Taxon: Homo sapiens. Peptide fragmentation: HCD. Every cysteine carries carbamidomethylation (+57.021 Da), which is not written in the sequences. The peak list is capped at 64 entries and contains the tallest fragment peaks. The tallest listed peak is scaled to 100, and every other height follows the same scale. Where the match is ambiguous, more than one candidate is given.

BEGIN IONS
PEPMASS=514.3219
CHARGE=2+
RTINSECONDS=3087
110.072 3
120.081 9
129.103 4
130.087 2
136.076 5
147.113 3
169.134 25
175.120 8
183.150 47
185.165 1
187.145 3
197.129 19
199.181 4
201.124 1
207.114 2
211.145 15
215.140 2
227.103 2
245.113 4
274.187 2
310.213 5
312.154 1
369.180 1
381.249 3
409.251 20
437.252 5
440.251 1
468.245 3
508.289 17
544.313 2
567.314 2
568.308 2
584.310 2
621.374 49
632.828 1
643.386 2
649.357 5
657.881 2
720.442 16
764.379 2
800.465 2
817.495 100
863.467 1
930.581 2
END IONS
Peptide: PLPVLAYVR (99%)
Mods: none | Molecular formula: C50H82N12O11 | Monoisotopic mass: 1026.6226 Da | Precursor mass error: +6.5 ppm | Protein's organism: Homo sapiens | Observed mass: 1026.629 Da
Peaks accounted for: {"136.08": "Imm-Y", "169.13": "internal-PV-CO", "175.12": "y1", "183.15": "a2", "197.13": "internal-PV", "211.15": "b2", "274.19": "y2", "310.21": "internal-LPV", "381.25": "internal-PVLA", "409.25": "y7^2+", "437.25": "y3", "508.29": "y4", "544.31": "internal-PVLAY", "621.37": "y5", "643.39": "internal-PVLAYV", "720.44": "y6", "800.47": "y7-NH3", "817.50": "y7", "930.58": "y8"}